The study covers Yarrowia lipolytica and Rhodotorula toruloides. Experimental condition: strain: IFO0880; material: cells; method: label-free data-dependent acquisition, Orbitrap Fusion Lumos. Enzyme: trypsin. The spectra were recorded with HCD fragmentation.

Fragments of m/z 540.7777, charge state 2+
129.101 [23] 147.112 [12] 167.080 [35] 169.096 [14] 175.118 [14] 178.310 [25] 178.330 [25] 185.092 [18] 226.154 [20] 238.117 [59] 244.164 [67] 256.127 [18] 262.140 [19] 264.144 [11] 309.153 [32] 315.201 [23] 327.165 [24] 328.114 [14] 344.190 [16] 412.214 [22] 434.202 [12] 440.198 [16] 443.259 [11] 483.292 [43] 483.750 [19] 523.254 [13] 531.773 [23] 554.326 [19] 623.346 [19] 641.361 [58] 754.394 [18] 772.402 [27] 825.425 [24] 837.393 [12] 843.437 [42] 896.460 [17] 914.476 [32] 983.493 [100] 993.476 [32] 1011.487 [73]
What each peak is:
* 147.112 = y1 +K
* 244.164 = y2 +P
* 315.201 = y3 +A
* 483.292 = y5 +PA
* 554.326 = y6 +A
* 623.346 = y7 +S[Dehydrated]
* 754.394 = y8 +M
* 825.425 = y9 +A
* 896.460 = y10 +A
* 983.493 = y11 +S
* 185.092 = b2 +PS
* 256.127 = b3 +A
* 327.165 = b4 +A
* 837.393 = b10
* 129.101 = y1-H2O
* 226.154 = y2-H2O
* 167.080 = b2-H2O
* 238.117 = b3-H2O
* 309.153 = b4-H2O
* 440.198 = b5-H2O
* 531.773 = p-H2O++
* 169.096 = internal AP
Interpretation: PSAAMS[Dehydrated]APAAPK - possible, 45%; or PS[Dehydrated]AAMSAPAAPK - unlikely, 10%; or something unlisted - possible, 45%
Same sequence; the site is what is uncertain.
Measured neutral mass: 1079.541 Da